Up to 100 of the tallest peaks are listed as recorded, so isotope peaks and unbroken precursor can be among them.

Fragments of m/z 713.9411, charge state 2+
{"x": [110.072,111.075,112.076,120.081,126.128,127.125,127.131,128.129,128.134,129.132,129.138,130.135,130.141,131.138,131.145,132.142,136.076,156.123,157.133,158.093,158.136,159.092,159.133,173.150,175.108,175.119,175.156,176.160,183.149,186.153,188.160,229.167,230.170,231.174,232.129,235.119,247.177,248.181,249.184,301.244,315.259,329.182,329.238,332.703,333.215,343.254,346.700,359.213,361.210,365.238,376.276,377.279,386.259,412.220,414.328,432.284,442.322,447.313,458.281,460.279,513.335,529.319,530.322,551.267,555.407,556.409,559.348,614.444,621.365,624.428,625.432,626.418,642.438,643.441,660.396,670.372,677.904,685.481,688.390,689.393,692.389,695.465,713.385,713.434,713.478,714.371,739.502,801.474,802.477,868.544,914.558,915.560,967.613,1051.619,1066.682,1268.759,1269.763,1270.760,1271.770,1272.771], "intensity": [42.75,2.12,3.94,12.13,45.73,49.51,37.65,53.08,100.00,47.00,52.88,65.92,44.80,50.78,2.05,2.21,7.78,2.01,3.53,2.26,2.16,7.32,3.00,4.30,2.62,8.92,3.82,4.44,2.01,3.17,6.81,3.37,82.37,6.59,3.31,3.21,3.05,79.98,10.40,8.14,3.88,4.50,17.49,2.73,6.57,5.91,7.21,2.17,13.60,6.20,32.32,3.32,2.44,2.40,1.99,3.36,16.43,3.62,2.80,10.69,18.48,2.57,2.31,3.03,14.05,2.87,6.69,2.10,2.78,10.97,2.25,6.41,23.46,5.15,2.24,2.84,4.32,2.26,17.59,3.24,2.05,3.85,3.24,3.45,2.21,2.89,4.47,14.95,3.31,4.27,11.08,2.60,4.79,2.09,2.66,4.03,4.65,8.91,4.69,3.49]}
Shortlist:
1. (tmt)-MVVELLHK(tmt) - secure
PTMs: a TMT 6/10/11-plex tag on the N-terminus and a TMT 6/10/11-plex tag on K8 | Molecular formula: C60[13C]8H117N13[15N]2O15S | Error: -7.5 ppm | Intensity explained: 69% | Observed mass: 1425.868 Da
Peak annotations:
H immonium 110.072
H immonium 13C 111.075
reporter ion 126.128
reporter ion 127.125
reporter ion 127.131
reporter ion 128.129
reporter ion 128.134
reporter ion 129.132
reporter ion 129.138
reporter ion 130.135
reporter ion 130.141
reporter ion 131.138
reporter ion 131.145
reporter ion 13C 132.142
cleaved tag 230.170
cleaved tag 13C 231.174
a1 333.215
b1 361.210
y1 376.276
y1 13C 377.279
a2 432.284
b2 460.279
y2 513.335
b3 559.348
y3 626.418
a4 660.396
b4-H2O 670.372
b4 688.390
b4 13C 689.393
y4 739.502
b5 801.474
b5 13C 802.477
y5 868.544
b6 914.558
b6 13C 915.560
y6 967.613
b7 1051.619
y7 1066.682

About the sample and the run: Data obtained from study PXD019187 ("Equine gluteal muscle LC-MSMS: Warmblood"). The biological material was derived from Equus caballus. The study asks which molecular changes drive myofibrillar myopathy (MFM) in Warmblood horses. Gluteus medius biopsies from 5 MFM and 4 control Warmblood horses were profiled by TMT10 quantitative proteomics alongside a separate mRNA-seq dataset. Conditions of this sample: strain: Warmblood; material: gluteus medius muscle; mixed groups: myofibrillar myopathy and control horses in one TMT10 set; extract: RIPA buffer protein extract, tryptic peptides. The protein sample was treated with trypsin for digestion. The instrument was Q Exactive HF.